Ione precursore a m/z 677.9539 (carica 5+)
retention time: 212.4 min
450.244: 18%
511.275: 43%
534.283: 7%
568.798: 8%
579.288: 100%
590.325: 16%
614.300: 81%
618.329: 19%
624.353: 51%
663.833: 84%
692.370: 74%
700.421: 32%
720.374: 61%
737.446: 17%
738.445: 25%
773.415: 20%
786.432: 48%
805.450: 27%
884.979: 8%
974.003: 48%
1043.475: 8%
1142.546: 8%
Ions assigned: y3 +QFR (450.244), y4 +E (579.288), y5 +I (692.370), y6 +L (805.450), y13(2+) (786.432), y16(2+) +PYD (974.003), b9(2+) (534.283), b10(2+) +C[+57.0215] (614.300), b11(2+) +V (663.833), b12(2+) +L (720.374)
Best hit: ELFVRHDAVC[+57.0215]VLPYDPARDEVVLIEQFR (prob. 0.90)
Mods: carbamidomethylation on C10
Elemental formula: C153H237N41O44S
Mass error: +1.2 ppm
Explained intensity: 68%
Backbone bonds with an ion: 9 of 27
Measured neutral mass: 3384.733 Da
Residues whose order the peaks leave open: E1-V9, P13-D15, P16-V22, Q26-R28

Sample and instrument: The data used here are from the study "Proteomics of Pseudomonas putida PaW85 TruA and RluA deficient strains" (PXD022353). The analysed material came from Pseudomonas putida KT2440. Conditions of this sample: strain: PaW85 (KT2440 isogenic); material: whole cells; genotype: rluA deletion; medium: M9 glucose + casamino acids; time: mid-log phase. Proteolysis: trypsin. Acquired on LTQ Orbitrap XL.